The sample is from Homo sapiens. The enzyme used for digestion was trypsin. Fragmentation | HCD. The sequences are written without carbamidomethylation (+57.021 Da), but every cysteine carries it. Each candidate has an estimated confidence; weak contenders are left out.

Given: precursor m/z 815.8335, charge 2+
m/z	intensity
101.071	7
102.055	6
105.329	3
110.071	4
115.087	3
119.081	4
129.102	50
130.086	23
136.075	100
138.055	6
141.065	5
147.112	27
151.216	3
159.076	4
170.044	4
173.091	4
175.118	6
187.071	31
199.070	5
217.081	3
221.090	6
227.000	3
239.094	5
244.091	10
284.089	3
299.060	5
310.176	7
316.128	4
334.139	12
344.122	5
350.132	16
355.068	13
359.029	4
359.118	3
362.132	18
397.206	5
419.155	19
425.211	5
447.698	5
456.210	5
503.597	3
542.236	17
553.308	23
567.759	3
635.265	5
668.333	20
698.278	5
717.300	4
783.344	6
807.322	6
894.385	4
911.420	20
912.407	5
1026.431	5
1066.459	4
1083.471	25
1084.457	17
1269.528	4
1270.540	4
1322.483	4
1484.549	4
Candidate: [-17.0265]-QSYGEGDQDDRSYK
Estimated confidence: near certain
Modifications: cyclisation to pyroglutamate on the N-terminus
Molecular formula: C67H95N19O29
Theoretical neutral mass: 1629.6543 Da
Precursor error: -1.1 ppm
Intensity explained: 78%
From protein: Actin-binding LIM protein 2 (ABLIM2, Q6H8Q1)
Residues: 345-358
Protein's organism: Homo sapiens
Neutral mass: 1629.652 Da
Stretches of unproven order: Q1-S2, G6-D7, Q8-D9
Matched peaks:
101.071	7	imm Q
102.055	6	imm E
105.329	3	n/a
110.071	4	n/a
115.087	3	n/a
119.081	4	n/a
129.102	50	y(1)-H2O+
130.086	23	y(1)-NH3+
136.075	100	imm Y
138.055	6	n/a
141.065	5	n/a
147.112	27	y(1)+
151.216	3	n/a
159.076	4	internal-GE-CO
170.044	4	n/a
173.091	4	n/a
175.118	6	n/a
187.071	31	internal-GE
199.070	5	b(2)+
217.081	3	n/a
221.090	6	internal-YG
227.000	3	n/a
239.094	5	n/a
244.091	10	internal-DQ
284.089	3	n/a
299.060	5	n/a
310.176	7	y(2)+
316.128	4	n/a
334.139	12	a(3)+
344.122	5	b(3)-H2O+
350.132	16	internal-YGE
355.068	13	n/a
359.029	4	n/a
359.118	3	internal-DQD
362.132	18	b(3)+
397.206	5	y(3)+
419.155	19	b(4)+
425.211	5	n/a
447.698	5	y(7)-NH3++
456.210	5	y(7)++
503.597	3	n/a
542.236	17	y(9)++
553.308	23	y(4)+
567.759	3	n/a
635.265	5	y(11)++
668.333	20	y(5)+
698.278	5	n/a
717.300	4	n/a
783.344	6	n/a
807.322	6	p-NH3++
894.385	4	y(7)-NH3+
911.420	20	y(7)+
912.407	5	n/a
1026.431	5	n/a
1066.459	4	n/a
1083.471	25	y(9)+
1084.457	17	n/a
1269.528	4	y(11)+
1270.540	4	y(11)+ isotope
1322.483	4	n/a
1484.549	4	b(13)+